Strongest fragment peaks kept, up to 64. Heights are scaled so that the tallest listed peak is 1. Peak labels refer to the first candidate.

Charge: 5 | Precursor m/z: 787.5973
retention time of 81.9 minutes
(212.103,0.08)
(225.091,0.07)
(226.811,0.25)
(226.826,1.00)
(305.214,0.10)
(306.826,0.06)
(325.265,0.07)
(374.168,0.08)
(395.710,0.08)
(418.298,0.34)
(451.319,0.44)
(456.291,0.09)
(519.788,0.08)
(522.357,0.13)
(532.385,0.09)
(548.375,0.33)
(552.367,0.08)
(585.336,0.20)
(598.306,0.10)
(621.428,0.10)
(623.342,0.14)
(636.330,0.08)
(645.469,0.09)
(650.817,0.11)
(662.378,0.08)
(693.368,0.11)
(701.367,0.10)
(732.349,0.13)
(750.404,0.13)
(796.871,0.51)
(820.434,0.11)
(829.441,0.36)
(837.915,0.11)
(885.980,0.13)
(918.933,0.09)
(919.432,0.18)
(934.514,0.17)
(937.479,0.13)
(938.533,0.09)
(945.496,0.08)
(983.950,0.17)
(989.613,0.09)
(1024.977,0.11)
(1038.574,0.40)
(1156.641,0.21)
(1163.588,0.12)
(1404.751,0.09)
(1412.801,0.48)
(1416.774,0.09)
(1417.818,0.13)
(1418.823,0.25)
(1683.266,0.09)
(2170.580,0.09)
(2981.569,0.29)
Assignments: [(1038.574, "y10"), (519.788, "y10^2+"), (750.404, "y14^2+"), (829.441, "y16^2+"), (885.980, "y17^2+"), (934.514, "y18^2+"), (623.342, "y18^3+"), (636.330, "b3"), (693.368, "b4"), (937.479, "b6"), (1163.588, "b8"), (650.817, "b9^2+"), (732.349, "b10^2+"), (796.871, "b11^2+"), (918.933, "b13^2+"), (820.434, "y16-18^2+"), (1024.977, "b15-18^2+"), (374.168, "int FPE"), (305.214, "tag ion"), (919.432, "b13^2+ 13C")]
Candidate peptides:
  (tmtpro)-MAEGPFPEHYEPFETPLGTNPLHPNVISNPAAR (90%)
Formula: C172[13C]7H266N44[15N]2O52S
Monoisotopic mass: 3932.9480 Da
Error: +0.5 ppm
Intensity explained: 35%
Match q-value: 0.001
Residues the ladder does not order: M1-E3, P5-F6, P7-E8, P12-F13, E14-T15, G18-T19, N20-H23, P24-R33

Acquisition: Digestion enzyme: trypsin. Data were collected on Orbitrap Fusion Lumos.